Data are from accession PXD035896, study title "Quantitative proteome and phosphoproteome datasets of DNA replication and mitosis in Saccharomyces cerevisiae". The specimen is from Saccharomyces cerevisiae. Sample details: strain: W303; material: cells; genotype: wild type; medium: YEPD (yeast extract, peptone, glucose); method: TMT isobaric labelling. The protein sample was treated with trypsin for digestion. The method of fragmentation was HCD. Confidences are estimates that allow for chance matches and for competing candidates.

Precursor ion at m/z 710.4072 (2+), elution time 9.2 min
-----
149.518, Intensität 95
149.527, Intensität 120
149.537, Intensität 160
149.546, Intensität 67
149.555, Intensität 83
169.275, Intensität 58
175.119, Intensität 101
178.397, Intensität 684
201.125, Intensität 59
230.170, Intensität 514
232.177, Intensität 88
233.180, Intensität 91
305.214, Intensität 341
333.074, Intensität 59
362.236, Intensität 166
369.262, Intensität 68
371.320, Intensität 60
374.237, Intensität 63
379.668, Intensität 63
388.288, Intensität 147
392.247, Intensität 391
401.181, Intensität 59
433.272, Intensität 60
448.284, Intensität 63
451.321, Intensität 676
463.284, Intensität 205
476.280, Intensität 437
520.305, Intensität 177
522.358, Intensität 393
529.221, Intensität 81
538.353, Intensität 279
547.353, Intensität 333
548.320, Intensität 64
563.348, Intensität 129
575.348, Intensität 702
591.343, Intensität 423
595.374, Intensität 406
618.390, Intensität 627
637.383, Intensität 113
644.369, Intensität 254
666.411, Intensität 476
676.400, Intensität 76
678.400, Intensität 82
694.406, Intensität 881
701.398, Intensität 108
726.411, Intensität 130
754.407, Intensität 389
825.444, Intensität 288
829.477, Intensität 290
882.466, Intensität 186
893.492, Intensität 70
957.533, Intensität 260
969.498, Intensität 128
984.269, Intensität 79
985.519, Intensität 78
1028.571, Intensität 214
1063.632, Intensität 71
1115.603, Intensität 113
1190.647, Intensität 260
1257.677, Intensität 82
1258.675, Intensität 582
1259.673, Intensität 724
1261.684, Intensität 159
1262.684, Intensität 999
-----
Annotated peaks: 451.321 (y1 +K[TMTpro]), 538.353 (y2 +S), 595.374 (y3 +G), 666.411 (y4 +A), 829.477 (y5 +Y), 957.533 (y7 +GA), 1028.571 (y8 +A), 392.247 (b1 +[TMTpro]-S), 463.284 (b2 +A), 520.305 (b3 +G), 591.343 (b4 +A), 754.407 (b5 +Y), 825.444 (b6 +A), 882.466 (b7 +G), 969.498 (b8 +S), 563.348 (a4), 726.411 (a5), 701.398 (parent-H2O^2), 305.214 (intact tag)
Proposed peptide: [TMTpro]-SAGAYAGSK[TMTpro]
Reliability: 0.99
Runners-up: none
PTMs: a TMTpro tag on the N-terminus and a TMTpro tag on K9; Molecular formula: C50[13C]14H104N12[15N]4O19; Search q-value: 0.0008; Measured neutral mass: 1418.800 Da; Termini: one end was not made by the enzyme